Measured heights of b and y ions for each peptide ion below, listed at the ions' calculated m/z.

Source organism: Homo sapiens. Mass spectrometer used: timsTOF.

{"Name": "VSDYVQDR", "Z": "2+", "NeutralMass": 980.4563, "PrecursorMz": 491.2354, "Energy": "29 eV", "ms2": [[680.336,100,"y5"],[465.198,88,"b4"],[418.204,60,"y3"],[882.395,57,"y7"],[302.135,43,"b3"],[290.146,42,"y2"],[517.273,37,"y4"],[795.363,24,"y6"]]}

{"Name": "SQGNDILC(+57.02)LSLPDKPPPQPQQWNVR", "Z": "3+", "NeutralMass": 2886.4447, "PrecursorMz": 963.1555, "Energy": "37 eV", "ms2": [[843.939,100,"y14(2+)"],[1346.696,58,"y11"],[1000.539,56,"y17(2+)"],[502.189,55,"b5"],[916.964,48,"b17(2+)"],[1029.520,48,"b19(2+)"],[615.273,44,"b6"],[1308.174,43,"y22(2+)"],[1080.555,41,"y18(2+)"],[464.243,39,"y7(2+)"],[927.480,39,"y7"],[943.997,38,"y16(2+)"],[728.357,37,"b7"],[673.852,36,"y11(2+)"],[1152.591,30,"y9"],[737.899,25,"y12(2+)"],[1250.618,24,"b22(2+)"],[1201.588,17,"b11"],[900.481,16,"y15(2+)"],[625.325,5,"y10(2+)"]]}

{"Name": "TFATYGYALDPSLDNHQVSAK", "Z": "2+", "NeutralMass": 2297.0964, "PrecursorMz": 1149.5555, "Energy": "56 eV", "ms2": [[1195.607,100,"y11"],[249.123,77,"b2"],[1103.504,75,"b10"],[875.393,74,"b8"],[1423.718,70,"y13"],[532.309,67,"y5"],[1011.522,62,"y9"],[305.182,61,"y3"],[1098.554,57,"y10"],[1310.634,41,"y12"],[404.250,38,"y4"],[898.438,33,"y8"]]}

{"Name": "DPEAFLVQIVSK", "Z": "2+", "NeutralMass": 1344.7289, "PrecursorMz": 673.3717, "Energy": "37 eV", "ms2": [[1004.614,100,"y9"],[342.130,94,"b3"],[413.167,84,"b4"],[446.297,66,"y4"],[560.235,48,"b5"],[673.424,47,"y6"],[673.319,28,"b6"],[574.356,21,"y5"],[1133.656,21,"y10"],[786.508,18,"y7"]]}

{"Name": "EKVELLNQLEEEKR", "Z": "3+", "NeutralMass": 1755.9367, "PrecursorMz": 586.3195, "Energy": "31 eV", "ms2": [[345.674,100,"y5(2+)"],[561.299,100,"y4"],[750.407,96,"y12(2+)"],[803.426,74,"y6"],[663.351,72,"b11(2+)"],[477.766,68,"b8(2+)"],[599.340,49,"b5"],[636.351,47,"y10(2+)"],[523.267,44,"y8(2+)"],[690.342,24,"y5"]]}

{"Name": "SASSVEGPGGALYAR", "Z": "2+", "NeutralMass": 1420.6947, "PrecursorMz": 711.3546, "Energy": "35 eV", "ms2": [[804.436,100,"y8"],[432.209,70,"b5"],[409.219,69,"y3"],[861.458,69,"y9"],[990.500,63,"y10"],[1089.569,63,"y11"],[333.140,57,"b4"],[522.303,54,"y4"],[707.383,54,"y7"],[1176.601,51,"y12"],[561.251,48,"b6"],[650.362,28,"y6"]]}

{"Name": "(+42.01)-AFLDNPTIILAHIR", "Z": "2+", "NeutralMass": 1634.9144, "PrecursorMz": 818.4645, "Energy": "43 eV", "ms2": [[722.467,100,"y6"],[496.299,62,"y4"],[489.234,60,"b4"],[835.551,43,"y7"],[374.207,41,"b3"],[609.383,41,"y5"],[914.462,41,"b8"],[261.123,35,"b2"],[425.262,33,"y3"],[603.277,32,"b5"],[1147.695,18,"y10"],[1033.652,12,"y9"],[936.599,10,"y8"]]}

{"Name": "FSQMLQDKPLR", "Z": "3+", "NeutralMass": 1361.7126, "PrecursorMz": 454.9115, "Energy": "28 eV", "ms2": [[500.784,100,"y8(2+)"],[435.264,94,"y7(2+)"],[513.351,94,"y4"],[385.256,88,"y3"],[628.378,78,"y5"],[756.436,69,"y6"],[594.808,68,"b10(2+)"],[608.329,62,"y10(2+)"],[378.722,45,"y6(2+)"],[607.291,45,"b5"],[288.203,42,"y2"],[869.520,39,"y7"],[1000.561,27,"y8"]]}

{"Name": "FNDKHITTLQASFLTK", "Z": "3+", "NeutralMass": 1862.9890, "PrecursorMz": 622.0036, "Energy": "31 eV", "ms2": [[321.653,100,"b5(2+)"],[479.243,73,"b8(2+)"],[428.719,69,"b7(2+)"],[794.441,47,"y7"],[397.724,42,"y7(2+)"],[680.385,41,"y12(2+)"],[666.382,36,"y6"],[298.176,36,"y5(2+)"],[801.946,35,"y14(2+)"],[635.333,34,"b11(2+)"],[535.785,33,"b9(2+)"],[856.431,27,"b7"],[595.345,26,"y5"],[858.968,26,"y15(2+)"],[599.814,26,"b10(2+)"],[248.160,25,"y2"],[454.266,24,"y8(2+)"],[642.299,21,"b5"],[907.525,18,"y8"],[755.383,18,"b6"],[1008.572,16,"y9"],[744.433,10,"y13(2+)"],[361.245,9,"y3"]]}

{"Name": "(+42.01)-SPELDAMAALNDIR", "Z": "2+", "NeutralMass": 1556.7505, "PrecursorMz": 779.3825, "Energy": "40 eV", "ms2": [[469.229,100,"b4"],[857.371,70,"b8"],[584.256,56,"b5"],[1202.620,54,"y11"],[974.509,35,"y9"],[356.145,34,"b3"],[1089.536,31,"y10"],[1331.662,17,"y12"],[227.103,16,"b2"]]}

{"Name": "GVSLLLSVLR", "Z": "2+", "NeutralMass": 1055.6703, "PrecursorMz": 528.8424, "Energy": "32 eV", "ms2": [[474.303,100,"y4"],[700.472,97,"y6"],[587.388,84,"y5"],[813.556,62,"y7"],[900.588,59,"y8"],[882.566,16,"b9"]]}

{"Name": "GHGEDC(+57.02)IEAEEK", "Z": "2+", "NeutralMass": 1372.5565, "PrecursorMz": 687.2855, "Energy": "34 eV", "ms2": [[405.198,100,"y3"],[496.179,94,"b5"],[769.293,90,"b7"],[1179.483,75,"y10"],[476.235,65,"y4"],[1098.416,45,"b10"],[993.419,22,"y8"]]}

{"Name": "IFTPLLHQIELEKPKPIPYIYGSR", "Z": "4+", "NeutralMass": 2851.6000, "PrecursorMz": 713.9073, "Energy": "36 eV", "ms2": [[952.038,100,"y16(2+)"],[1246.207,85,"y21(2+)"],[428.222,67,"y7(2+)"],[1016.067,61,"y17(2+)"],[645.864,58,"y11(2+)"],[1084.597,57,"y18(2+)"],[709.911,53,"y12(2+)"],[597.338,51,"y10(2+)"],[595.320,48,"y5"],[855.436,46,"y7"],[362.207,44,"b3"],[261.160,42,"b2"],[758.383,42,"y6"],[1063.630,38,"b9"],[1193.668,37,"y10"],[943.051,35,"b16(2+)"],[950.546,35,"b8"],[1141.139,27,"y19(2+)"],[1305.757,26,"b11"],[482.236,21,"y4"],[1065.573,15,"y9"],[1290.720,12,"y11"]]}

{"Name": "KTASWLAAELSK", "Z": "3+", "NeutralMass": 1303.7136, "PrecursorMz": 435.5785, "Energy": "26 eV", "ms2": [[547.309,100,"y5"],[618.346,58,"y6"],[574.298,54,"b5"],[347.229,45,"y3"],[476.271,38,"y4"],[758.420,38,"b7"],[388.219,37,"b4"],[731.430,27,"y7"],[687.382,20,"b6"],[234.145,14,"y2"]]}